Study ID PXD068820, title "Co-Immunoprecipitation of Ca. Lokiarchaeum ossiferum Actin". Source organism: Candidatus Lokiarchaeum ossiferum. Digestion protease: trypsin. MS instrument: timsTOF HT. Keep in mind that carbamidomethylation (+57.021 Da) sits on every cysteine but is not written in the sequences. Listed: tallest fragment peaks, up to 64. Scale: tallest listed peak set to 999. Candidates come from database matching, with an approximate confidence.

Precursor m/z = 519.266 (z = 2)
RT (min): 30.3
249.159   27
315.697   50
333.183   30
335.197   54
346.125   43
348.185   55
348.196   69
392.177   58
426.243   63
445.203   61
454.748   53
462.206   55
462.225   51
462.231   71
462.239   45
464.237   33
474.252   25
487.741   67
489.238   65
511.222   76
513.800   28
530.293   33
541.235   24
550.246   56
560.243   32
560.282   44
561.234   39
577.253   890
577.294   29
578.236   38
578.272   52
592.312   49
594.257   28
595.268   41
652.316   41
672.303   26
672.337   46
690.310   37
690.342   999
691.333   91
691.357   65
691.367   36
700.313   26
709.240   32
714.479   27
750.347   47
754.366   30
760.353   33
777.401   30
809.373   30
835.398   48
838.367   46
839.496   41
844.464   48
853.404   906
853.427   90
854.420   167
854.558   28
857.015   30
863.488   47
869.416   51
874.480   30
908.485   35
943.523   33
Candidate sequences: {"ALYIDETGR": "very high"}
Elemental formula: C45H72N12O16; Intensity explained: 56%; Bonds covered: 5 of 8; Taxon: Candidatus Lokiarchaeum; Residues the ladder does not order: A1-L2, T7-R9
Fragment matches: 333.183 (y3); 346.125 (int(DET)); 348.196 (b3); 445.203 (y4-NH3); 462.231 (y4); 577.253 (y5); 672.337 (y6-H2O); 690.342 (y6); 835.398 (y7-H2O); 853.404 (y7)